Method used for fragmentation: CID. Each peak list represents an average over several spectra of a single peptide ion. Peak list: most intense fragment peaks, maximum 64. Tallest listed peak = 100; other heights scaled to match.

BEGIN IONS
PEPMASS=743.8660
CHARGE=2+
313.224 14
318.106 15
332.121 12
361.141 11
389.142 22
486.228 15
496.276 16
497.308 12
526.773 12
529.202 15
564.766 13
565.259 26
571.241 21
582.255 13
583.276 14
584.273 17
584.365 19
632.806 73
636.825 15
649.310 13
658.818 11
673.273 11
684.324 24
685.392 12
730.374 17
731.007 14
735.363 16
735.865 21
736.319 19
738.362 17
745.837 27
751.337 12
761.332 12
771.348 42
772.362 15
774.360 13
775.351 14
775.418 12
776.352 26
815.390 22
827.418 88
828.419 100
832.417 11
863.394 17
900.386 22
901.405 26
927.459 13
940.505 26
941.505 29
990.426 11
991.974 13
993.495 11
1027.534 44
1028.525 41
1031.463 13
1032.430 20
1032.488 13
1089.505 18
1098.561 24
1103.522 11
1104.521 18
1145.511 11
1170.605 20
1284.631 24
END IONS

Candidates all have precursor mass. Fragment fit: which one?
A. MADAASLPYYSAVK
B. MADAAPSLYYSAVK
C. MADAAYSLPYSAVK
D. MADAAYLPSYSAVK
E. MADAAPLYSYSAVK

The answer is A.

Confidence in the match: secure, 99%
Ions assigned: 730.374 [y6], 827.418 [y7 +P], 940.505 [y8 +L], 1027.534 [y9 +S], 1098.561 [y10 +A], 1284.631 [y12 +DA], 318.106 [b3 +MAD], 389.142 [b4 +A], 529.202 [b6-18], 582.255 [int(PYYSA)], 941.505 [y8 13C], 1028.525 [y9 13C]